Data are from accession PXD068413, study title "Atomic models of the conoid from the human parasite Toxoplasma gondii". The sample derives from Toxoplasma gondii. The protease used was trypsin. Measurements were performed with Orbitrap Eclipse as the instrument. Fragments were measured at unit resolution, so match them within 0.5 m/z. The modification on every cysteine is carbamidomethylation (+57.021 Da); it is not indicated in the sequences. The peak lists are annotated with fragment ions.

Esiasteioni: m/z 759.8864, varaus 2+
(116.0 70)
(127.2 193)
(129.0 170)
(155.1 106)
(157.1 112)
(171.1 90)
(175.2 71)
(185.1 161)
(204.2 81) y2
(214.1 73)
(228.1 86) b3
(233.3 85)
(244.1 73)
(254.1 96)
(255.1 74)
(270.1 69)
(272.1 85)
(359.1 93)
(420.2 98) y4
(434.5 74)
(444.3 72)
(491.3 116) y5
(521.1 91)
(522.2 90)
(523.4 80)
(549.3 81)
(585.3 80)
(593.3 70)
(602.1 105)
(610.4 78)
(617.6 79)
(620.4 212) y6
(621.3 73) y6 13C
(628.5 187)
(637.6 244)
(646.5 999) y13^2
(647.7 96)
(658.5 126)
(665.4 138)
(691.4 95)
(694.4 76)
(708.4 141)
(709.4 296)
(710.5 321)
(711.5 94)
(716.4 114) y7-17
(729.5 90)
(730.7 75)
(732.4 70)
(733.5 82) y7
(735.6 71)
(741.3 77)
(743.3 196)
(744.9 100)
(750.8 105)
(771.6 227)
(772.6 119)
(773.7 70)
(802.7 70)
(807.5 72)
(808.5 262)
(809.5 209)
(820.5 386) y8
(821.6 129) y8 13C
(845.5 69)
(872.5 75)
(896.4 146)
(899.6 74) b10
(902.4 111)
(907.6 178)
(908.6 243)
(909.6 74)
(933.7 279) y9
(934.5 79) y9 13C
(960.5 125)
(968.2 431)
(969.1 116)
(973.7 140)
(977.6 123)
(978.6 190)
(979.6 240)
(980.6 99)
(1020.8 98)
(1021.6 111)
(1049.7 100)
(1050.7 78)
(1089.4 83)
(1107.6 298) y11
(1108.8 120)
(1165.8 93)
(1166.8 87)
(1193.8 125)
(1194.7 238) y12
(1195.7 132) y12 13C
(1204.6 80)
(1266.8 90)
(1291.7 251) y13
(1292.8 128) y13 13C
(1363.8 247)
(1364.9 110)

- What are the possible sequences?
  GGLPSSSLSLEASEGK - secure

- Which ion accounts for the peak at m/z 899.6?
  m/z 899.6 = b10; the first 10 residues (GGLPSSSLSL), charge 1+.

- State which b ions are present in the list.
  b3 and b10.